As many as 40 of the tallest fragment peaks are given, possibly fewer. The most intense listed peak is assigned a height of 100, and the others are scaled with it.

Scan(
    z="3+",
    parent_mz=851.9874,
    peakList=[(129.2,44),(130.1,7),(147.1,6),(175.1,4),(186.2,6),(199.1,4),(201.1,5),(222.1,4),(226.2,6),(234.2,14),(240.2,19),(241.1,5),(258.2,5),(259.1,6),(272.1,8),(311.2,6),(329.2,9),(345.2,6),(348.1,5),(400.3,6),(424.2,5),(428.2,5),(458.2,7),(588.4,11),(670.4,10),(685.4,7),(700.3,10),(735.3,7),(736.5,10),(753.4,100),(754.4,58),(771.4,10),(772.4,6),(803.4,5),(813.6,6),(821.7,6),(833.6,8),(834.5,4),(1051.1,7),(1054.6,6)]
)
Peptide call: none found
Observed mass: 2552.940 Da

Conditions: Sample: Mus musculus. Instrument of acquisition: Orbitrap Fusion Lumos. The fragment scans are low resolution (about ±0.5 m/z).